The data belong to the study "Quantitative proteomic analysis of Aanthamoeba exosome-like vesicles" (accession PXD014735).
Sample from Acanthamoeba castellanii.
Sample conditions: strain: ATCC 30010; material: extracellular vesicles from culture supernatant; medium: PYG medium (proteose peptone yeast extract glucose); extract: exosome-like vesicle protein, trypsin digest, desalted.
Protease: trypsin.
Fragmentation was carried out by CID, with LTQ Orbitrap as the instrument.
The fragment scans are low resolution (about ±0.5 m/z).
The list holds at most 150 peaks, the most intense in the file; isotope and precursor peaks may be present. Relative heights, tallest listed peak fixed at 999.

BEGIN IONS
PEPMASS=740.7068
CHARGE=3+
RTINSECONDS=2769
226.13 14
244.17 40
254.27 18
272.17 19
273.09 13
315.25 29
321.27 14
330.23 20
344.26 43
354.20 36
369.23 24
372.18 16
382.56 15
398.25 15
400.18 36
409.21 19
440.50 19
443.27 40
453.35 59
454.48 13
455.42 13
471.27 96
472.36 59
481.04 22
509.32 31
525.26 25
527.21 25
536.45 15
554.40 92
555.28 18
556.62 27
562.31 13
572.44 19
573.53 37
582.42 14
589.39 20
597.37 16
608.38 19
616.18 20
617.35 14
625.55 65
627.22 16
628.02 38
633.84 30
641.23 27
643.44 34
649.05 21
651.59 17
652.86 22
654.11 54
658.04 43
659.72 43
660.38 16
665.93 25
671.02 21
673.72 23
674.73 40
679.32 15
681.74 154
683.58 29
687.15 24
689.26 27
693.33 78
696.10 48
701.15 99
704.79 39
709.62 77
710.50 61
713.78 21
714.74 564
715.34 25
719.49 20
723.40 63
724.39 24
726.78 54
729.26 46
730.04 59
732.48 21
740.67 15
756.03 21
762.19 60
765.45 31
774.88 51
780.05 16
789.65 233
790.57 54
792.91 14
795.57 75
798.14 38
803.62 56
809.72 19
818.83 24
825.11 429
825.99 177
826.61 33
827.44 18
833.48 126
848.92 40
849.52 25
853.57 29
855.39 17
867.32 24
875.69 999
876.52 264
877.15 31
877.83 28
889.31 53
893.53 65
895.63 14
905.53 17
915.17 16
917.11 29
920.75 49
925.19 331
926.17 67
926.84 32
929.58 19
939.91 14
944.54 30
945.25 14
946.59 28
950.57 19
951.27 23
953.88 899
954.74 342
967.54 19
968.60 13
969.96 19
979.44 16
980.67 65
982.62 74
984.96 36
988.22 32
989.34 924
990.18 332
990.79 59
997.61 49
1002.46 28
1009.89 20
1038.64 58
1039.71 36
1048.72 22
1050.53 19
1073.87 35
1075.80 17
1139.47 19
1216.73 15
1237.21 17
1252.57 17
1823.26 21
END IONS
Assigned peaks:
  875.69 y17++
  989.34 y20++ or b21++
  953.88 y19++
  825.11 y16++
  925.19 y18++
  789.65 y15++
  681.74 y13++
  471.27 b6+
  554.40 b7-H2O+
  1038.64 y21++
  354.20 b5-H2O+
  643.44 b8+
  509.32 b12++
  853.57 b19++
  315.25 b4+
  946.59 y9+
  652.86 y12++
  555.28 b7-H2O+ iso1
Possible identities:
#1 SGVAGVTATDGTAWFAGGVDRPK (prob. 99%)
Precursor error: +0.7 ppm | Bond coverage: 11 of 22 | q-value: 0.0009 | Protein: Uncharacterized protein (ACA1_108230, L8GF26) | Species: Acanthamoeba castellanii | Observed mass: 2219.099 Da | Stretches of unproven order: S1-G2, V3-A4, T9-D10, A13-W14, F15-V19, D20-K23